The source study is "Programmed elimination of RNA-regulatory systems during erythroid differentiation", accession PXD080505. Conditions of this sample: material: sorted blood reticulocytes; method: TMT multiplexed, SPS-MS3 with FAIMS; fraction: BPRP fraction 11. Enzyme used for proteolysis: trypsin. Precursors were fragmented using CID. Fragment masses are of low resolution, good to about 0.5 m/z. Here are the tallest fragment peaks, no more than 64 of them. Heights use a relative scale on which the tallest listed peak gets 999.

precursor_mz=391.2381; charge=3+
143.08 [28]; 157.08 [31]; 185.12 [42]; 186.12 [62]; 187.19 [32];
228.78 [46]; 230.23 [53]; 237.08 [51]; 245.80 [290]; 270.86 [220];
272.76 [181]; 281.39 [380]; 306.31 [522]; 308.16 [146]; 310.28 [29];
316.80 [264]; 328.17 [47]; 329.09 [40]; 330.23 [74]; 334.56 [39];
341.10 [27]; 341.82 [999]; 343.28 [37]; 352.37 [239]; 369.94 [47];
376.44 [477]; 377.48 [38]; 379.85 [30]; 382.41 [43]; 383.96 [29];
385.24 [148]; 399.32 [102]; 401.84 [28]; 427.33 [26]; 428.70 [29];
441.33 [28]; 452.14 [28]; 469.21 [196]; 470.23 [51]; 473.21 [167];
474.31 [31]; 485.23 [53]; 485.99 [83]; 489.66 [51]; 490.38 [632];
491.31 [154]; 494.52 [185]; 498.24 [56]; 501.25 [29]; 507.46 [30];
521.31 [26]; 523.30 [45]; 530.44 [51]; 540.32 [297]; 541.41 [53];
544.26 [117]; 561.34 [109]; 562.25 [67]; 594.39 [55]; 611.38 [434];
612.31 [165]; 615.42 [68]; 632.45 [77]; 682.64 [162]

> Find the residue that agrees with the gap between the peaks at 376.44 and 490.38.
It works out to 113.94, which fits asparagine (N) (residue mass 114.04).

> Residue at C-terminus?
Residue: lysine (K).

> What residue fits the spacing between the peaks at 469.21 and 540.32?
The gap amounts to 71.11; the matching residue is alanine (A) at residue mass 71.04.

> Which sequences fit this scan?
IAGQVAAANK[TMT6plex]
Confidence in the match: almost certain
Other candidates: none

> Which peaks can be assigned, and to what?
185.12 = b2, 245.80 = y2++, 270.86 = b6++, 281.39 = y3++, 306.31 = b7++, 316.80 = y4++, 341.82 = b8++, 352.37 = y5++, 376.44 = y1, 377.48 = y1 isotope, 385.24 = parent-H2O+++, 401.84 = y6++, 469.21 = b5, 470.23 = b5 isotope, 490.38 = y2, 491.31 = y2 isotope, 494.52 = y8++, 540.32 = b6, 541.41 = b6 isotope, 561.34 = y3, 611.38 = b7, 612.31 = b7 isotope, 615.42 = y4-NH3, 632.45 = y4

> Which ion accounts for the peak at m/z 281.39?
The ion at m/z 281.39 is y3++, corresponding to the last 3 residues (ANK), charge 2+.

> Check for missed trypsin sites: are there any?
No site was missed.